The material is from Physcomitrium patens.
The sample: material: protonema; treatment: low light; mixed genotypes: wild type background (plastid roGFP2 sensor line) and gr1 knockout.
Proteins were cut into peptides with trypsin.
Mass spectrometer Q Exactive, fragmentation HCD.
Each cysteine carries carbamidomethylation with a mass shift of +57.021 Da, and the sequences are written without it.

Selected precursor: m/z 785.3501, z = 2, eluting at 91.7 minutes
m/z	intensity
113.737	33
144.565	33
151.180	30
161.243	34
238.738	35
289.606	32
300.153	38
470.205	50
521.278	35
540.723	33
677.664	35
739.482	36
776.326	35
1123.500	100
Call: LADM[Oxidation]PADEAAVYCK, probability 60%
Measured neutral mass: 1568.686 Da
Annotated peaks: 470.21 [y3 +YCK], 1123.50 [y10], 300.15 [b3 +LAD]